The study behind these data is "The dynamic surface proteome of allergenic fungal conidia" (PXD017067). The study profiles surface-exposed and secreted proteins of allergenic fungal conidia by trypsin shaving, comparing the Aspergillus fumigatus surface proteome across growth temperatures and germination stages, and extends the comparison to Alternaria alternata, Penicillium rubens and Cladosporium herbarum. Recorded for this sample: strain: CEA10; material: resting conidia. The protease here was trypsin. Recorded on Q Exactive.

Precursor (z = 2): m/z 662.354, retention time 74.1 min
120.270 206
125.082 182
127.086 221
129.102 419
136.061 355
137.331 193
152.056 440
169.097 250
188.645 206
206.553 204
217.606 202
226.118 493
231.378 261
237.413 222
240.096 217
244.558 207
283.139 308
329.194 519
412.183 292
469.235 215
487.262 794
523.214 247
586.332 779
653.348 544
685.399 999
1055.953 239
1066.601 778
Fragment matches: 329.194 = y3+, 487.262 = y5+, 586.332 = y6+, 685.399 = y7+, 1066.601 = y11+, 412.183 = b4+, 240.096 = b2-H2O+, 523.214 = b5-NH3+, 653.348 = precursor-H2O++, 226.118 = int(PQ), 283.139 = int(GPQ)
Sequence: QEGPQVVVGTPGR
P(correct): 99%
Formula: C56H94N18O19; Monoisotopic mass: 1322.6943 Da; Matched intensity: 60%; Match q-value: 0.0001; Protein match: ATP-dependent RNA helicase eIF4A (tif1, Q4WX43); Location: 141-153; Termini: one end was not made by the enzyme; Residues whose order the peaks leave open: Q1-E2, G3-P4, Q5-V6, G9-T10, P11-R13